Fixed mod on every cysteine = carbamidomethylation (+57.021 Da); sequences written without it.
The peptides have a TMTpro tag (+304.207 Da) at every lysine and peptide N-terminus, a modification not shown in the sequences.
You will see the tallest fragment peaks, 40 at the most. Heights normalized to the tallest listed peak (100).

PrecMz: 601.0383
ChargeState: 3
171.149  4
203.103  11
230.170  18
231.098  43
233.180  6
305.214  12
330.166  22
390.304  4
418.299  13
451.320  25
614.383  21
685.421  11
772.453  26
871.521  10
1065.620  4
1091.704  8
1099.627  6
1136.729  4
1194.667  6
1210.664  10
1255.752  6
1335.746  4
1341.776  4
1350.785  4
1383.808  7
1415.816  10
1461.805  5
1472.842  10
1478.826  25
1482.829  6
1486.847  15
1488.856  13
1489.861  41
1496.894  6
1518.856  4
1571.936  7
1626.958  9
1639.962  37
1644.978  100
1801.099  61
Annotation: tag ion = 305.214, a1 = 390.304, b1 = 418.299, y1 = 451.320, y6 = 1255.752, b7 = 1350.785, y7 = 1383.808, p = 1801.099
Peptide matches:
#1 LQGGKEEK [90%]
PTMs: only the fixed ones
Formula: C61[13C]21H140N14[15N]6O23
Calculated mass: 1800.0927 Da
Mass error: +0.2 ppm
Protein match: Synaptopodin-2 (SYNPO2, A0A9F2R280)
Residues: 21-28
Precursor neutral mass: 1800.093 Da

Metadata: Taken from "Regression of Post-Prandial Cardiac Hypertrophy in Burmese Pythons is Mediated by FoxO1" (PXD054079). Sample: Python bivittatus. Sample details: material: heart ventricle tissue; mixed: pooled feeding timepoints (TMT multiplex). The enzyme used for digestion was trypsin. Spectrometer: Q Exactive HF-X. The peak lists were processed by MaxQuant, which moves fragments of known charge to their 1+ m/z.